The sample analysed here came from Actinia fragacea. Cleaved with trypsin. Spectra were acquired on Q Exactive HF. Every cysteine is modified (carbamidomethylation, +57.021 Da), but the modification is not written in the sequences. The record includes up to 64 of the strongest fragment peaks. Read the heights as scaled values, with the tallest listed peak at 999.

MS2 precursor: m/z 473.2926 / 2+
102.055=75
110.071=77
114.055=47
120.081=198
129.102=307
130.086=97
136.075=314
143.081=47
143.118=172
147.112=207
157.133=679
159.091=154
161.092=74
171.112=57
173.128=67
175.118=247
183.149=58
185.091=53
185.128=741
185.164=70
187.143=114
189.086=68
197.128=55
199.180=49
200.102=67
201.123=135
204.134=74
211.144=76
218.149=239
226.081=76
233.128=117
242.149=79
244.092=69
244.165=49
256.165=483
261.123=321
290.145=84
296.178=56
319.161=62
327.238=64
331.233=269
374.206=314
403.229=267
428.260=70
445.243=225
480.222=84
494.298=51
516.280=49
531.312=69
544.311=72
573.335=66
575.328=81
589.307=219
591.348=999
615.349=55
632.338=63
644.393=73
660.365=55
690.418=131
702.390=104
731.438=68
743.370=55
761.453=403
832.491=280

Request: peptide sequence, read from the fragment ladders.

The 2+ precursor ion, m/z 473.2926, has neutral mass 944.571 Da.

y ladder (C-terminus first), start = water + proton (19.018):
y1 147.112: +128.094 = K
y2 218.149: +71.037 = A
y3 331.233: +113.084 = L/I
y4 494.298: +163.065 = Y
y5 591.348: +97.050 = P
y6 690.418: +99.070 = V
y7 761.453: +71.035 = A
y8 832.491: +71.038 = A
Mass difference, last y ion to MH+: 113.09 = L/I

b ions read from the N-terminal end; the starting point is a proton (1.007):
b2 185.128: +184.121 = a mass that would fit A + L/I
b3 256.165: +71.037 = A
b? 615.349: +359.184 = an open gap
Whole peptide (MH+, less water) minus the last b ion: 312.22 = a gap consistent with R + R

The matched peptide is LAAVPYLAK, calculated mass 944.570 Da. The ladders do not distinguish L from I.

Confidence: 0.99
Explained peaks: 591.348 is y5; 185.128 is b2; 157.133 is a2; 256.165 is b3; 761.453 is y7; 261.123 is PY internal; 136.075 is imm(Y); 374.206 is PYL internal; 129.102 is y1-H2O; 832.491 is y8; 331.233 is y3; 218.149 is y2; 445.243 is PYLA internal; 147.112 is y1; 143.118 is AV-CO internal; 201.123 is y2-NH3; 690.418 is y6; 233.128 is PY-CO internal; 130.086 is y1-NH3; 242.149 is AAV internal; 171.112 is AV internal; 296.178 is y5 2+; 197.128 is VP internal; 615.349 is b6; 494.298 is y4; 143.081 is AA internal